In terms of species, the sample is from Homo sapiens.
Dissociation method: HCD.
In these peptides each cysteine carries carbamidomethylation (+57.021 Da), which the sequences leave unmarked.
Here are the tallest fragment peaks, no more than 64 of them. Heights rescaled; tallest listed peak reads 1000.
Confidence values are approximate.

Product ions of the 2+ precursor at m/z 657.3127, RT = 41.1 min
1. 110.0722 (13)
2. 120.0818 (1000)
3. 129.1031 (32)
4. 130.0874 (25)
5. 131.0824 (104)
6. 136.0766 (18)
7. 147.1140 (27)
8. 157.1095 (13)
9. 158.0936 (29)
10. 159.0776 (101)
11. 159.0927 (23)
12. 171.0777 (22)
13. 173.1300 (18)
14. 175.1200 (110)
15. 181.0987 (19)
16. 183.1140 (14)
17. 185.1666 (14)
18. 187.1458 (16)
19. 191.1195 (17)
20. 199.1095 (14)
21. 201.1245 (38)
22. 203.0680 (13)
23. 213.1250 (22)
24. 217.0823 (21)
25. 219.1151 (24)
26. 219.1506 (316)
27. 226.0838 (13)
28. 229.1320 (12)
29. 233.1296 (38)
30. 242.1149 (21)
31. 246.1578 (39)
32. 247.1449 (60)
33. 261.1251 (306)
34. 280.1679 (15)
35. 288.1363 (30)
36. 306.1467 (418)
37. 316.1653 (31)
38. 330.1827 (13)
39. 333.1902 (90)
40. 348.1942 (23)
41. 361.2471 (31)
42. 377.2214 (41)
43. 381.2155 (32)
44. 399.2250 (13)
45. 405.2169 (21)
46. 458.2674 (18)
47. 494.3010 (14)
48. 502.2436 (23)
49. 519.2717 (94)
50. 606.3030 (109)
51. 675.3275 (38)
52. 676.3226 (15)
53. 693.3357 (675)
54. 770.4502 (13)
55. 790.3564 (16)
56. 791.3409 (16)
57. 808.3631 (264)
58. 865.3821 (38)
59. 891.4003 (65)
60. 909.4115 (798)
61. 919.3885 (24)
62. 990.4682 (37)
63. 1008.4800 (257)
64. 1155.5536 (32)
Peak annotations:
175.1200,y1 +R
246.1578,y2 +A
333.1902,y3 +S
519.2717,y4 +W
606.3030,y5 +S
693.3357,y6 +S
808.3631,y7 +D
909.4115,y8 +T
1008.4800,y9 +V
1155.5536,y10 +F
159.0776,b2 +SA
306.1467,b3 +F
405.2169,b4 +V
157.1095,y1-H2O
158.0936,y1-NH3
229.1320,y2-NH3
316.1653,y3-NH3
502.2436,y4-NH3
675.3275,y6-H2O
790.3564,y7-H2O
791.3409,y7-NH3
891.4003,y8-H2O
990.4682,y9-H2O
288.1363,b3-H2O
131.0824,a2
377.2214,a4
173.1300,int VT-CO
183.1140,int VT-H2O
191.1195,int AF-CO
201.1245,int VT
203.0680,int DS
217.0823,int TD
219.1151,int AF
219.1506,int FV-CO
247.1449,int FV
330.1827,int FVT-H2O
348.1942,int FVT
120.0818,F immonium
159.0927,W immonium
Candidate: SAFVTDSSWSAR, 0.99
Mods: none
Calculated mass: 1312.6048 Da
Error: +4.6 ppm
Backbone bonds with an ion: 10 of 11
Organism: Homo sapiens
Observed mass: 1312.611 Da
Residues whose order the peaks leave open: S1-A2